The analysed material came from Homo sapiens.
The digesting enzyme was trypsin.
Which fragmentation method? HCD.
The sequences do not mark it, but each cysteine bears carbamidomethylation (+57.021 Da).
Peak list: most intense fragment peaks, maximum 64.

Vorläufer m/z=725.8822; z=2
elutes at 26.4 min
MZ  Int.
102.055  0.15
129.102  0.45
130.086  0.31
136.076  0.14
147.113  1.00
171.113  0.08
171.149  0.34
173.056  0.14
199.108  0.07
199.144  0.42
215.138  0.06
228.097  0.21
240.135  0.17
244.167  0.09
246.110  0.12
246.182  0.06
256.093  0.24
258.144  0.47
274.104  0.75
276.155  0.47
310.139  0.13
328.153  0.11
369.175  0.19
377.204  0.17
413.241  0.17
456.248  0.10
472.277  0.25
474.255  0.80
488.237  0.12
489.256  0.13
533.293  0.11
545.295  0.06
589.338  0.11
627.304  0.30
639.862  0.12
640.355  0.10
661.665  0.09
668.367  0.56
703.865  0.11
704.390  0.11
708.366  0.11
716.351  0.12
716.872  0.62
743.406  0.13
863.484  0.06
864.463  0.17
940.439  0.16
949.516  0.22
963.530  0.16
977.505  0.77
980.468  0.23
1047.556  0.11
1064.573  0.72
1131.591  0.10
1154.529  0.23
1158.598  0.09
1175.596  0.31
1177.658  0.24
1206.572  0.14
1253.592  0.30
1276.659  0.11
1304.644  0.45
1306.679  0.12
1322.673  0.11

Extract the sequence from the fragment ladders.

With m/z 725.8822 and charge 2+, the precursor has a neutral mass of 1449.750 Da.

The y ions, taken from the C-terminus, build up from water plus a proton (19.018):
y1 147.113: +128.095 = K
y2 276.155: +129.042 = E
y3 377.204: +101.049 = T
y4 474.255: +97.051 = P
y5 545.295: +71.040 = A
y7 864.463: +319.168 = a gap (could be R + Y, in either order)
y8 963.530: +99.067 = V
y9 1064.573: +101.043 = T
y10 1177.658: +113.085 = L/I
End of the y ladder to MH+: 273.10 = a gap (could be C(+57.02) + L/I, or S + W, in either order)

We read the b series from the N-terminus, starting from a proton (1.007):
b2 173.056: +172.049 = a gap (could be D + G, in either order)
b3 274.104: +101.048 = T
b5 488.237: +214.133 = a gap (could be L/I + T, in either order)
b7 743.406: +255.169 = a gap (could be R + V, in either order)
b9 977.505: +234.099 = a gap (could be A + Y, or F + S, or H + P, in either order)
b11 1175.596: +198.091 = a gap (could be P + T, in either order)
b12 1304.644: +129.048 = E
MH+ less water exceeds the last b ion by 128.10, corresponding to K

b 743.406 plus y 864.463 differs from the neutral mass plus two protons by 156.10 = R
b 743.406 plus y 545.295 differs from the neutral mass plus two protons by 163.06 = Y

From these steps alone: [172.049]TLTVRYAPTEK. Mass does not tell L from I, so L stands for either.

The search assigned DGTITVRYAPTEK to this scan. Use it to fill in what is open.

The gap of 172.049 is DG, calculated 172.048.
Peptide mass: 1449.746 Da (calculated).

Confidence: 99%
Assigned peaks:
- 147.113: y1
- 474.255: y4
- 977.505: b9
- 274.104: b3
- 1064.573: y9
- 716.872: precursor-H2O 2+
- 668.367: y12 2+
- 276.155: y2
- 258.144: y2-H2O
- 129.102: y1-H2O
- 1304.644: b12
- 130.086: y1-NH3
- 1175.596: b11
- 256.093: b3-H2O
- 1177.658: y10
- 949.516: a9
- 369.175: b4-H2O
- 377.204: y3
- 864.463: y7
- 963.530: y8
- 102.055: immonium E
- 136.076: immonium Y
- 173.056: b2
- 310.139: internal PTE-H2O
- 489.256: b9 2+
- 743.406: b7
- 246.110: a3
- 639.862: y11 2+
- 488.237: b5
- 1047.556: y9-NH3
- 1276.659: a12
- 328.153: internal PTE
- 589.338: y10 2+
- 456.248: y4-H2O
- 171.113: internal PT-CO
- 199.108: internal PT
- 545.295: y5
- 215.138: internal TI